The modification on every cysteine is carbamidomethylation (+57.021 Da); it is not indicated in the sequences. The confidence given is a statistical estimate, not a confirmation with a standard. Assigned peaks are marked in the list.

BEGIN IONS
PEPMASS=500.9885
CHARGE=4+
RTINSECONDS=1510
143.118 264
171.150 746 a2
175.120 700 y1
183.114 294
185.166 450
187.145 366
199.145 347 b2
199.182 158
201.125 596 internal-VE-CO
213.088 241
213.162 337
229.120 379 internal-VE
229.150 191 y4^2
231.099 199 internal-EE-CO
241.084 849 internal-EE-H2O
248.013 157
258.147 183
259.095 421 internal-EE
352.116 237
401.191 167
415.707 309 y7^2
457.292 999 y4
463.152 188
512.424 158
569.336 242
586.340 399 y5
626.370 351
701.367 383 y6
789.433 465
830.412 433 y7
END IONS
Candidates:
1) VVEEEEEEVVEDEPGKR (confidence 90%)
Modified residues: none
Chemical formula: C83H133N21O36
Theoretical neutral mass: 1999.9222 Da
Error: +1.3 ppm
Bonds covered: 6 of 16
Precursor neutral mass: 1999.925 Da
Order taken from the database: E3-V10, P14-K16

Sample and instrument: The protein sample was treated with trypsin for digestion. These are HCD spectra.